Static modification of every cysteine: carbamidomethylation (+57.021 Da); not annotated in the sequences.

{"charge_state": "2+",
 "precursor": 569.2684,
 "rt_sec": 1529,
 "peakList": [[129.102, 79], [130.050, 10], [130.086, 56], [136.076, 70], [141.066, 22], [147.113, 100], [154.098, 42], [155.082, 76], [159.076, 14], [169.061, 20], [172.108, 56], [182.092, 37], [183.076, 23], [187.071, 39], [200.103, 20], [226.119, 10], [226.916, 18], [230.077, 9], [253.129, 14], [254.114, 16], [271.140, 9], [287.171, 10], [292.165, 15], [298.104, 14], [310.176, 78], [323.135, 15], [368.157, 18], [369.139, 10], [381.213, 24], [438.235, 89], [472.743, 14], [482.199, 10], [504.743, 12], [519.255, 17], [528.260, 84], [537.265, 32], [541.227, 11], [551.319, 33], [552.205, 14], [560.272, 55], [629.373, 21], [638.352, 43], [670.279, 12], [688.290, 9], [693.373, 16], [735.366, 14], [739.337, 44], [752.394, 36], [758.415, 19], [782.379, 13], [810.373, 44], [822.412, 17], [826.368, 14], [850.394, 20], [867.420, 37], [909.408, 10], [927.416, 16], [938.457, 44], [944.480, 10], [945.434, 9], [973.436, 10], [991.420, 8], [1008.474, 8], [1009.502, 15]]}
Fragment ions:
y1-H2O 129.102
y1-NH3 130.086
y1 147.113
a2 159.076
b2-H2O 169.061
b2 187.071
y3-CH4SO 287.171
b3-H2O 298.104
y9-CH4SO(2+) 472.743
y9(2+) 504.743
parent-CH4SO(2+) 537.265
y6-CH4SO 629.373
b6-H2O 670.279
b6 688.290
y6 693.373
y7-CH4SO 758.415
y7 822.412
b8-H2O 826.368
b9-CH4SO 927.416
y9-CH4SO 944.480
b9 991.420
y9 1008.474
Top candidate: EGEESRVGM(ox)K, good
Modified residues: oxidation on M9
Calculated monoisotopic mass: 1136.5132 Da
Share of listed intensity explained: 30%
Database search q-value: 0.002
Termini: one end was not made by the enzyme

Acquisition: Organism: Doryteuthis pealeii. The sample was digested using trypsin. The peptide ions were fragmented by HCD; the mass spectrometer was Orbitrap Exploris 480.